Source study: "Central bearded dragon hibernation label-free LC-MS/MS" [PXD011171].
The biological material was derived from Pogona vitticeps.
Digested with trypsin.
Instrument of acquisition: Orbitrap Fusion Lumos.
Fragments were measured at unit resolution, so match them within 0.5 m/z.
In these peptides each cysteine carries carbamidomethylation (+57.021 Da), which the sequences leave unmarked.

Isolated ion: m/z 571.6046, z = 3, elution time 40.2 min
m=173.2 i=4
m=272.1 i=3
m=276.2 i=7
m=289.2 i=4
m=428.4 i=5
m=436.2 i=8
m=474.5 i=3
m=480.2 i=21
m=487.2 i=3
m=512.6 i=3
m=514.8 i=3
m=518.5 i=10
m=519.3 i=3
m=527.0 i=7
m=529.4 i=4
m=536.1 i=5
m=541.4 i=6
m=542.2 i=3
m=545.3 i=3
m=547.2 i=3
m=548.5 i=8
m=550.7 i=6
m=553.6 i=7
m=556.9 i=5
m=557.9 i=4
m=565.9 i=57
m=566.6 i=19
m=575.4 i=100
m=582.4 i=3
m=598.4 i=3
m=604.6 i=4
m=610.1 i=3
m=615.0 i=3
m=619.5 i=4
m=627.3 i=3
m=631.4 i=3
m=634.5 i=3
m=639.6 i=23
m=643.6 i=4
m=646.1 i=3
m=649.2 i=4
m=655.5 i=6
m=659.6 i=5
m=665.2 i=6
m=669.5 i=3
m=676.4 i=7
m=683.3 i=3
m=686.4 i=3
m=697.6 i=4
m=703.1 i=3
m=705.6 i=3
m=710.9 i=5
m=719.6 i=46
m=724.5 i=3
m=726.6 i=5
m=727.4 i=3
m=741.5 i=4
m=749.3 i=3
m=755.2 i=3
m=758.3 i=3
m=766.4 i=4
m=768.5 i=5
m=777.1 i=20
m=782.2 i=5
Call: CDCKPGYRFTPVGR
Probability: 99%
Mods: only the fixed ones; Error: -0.2 ppm; Explained intensity: 62%; Bond coverage: 7 of 13; Organism: Pogona vitticeps; Order not fixed by the main ion series: P5-R8, P11-R14
Annotated peaks:
b2+: 276.2
y4+: 428.4
b3+: 436.2
y12+++: 480.2
y13+++ or y9-NH3++: 518.5
y5+: 529.4
p-H2O+++: 565.9
y10-H2O++: 566.6
y10++: 575.4
y11++: 639.6
y6+: 676.4
y12++: 719.6
y13++: 777.1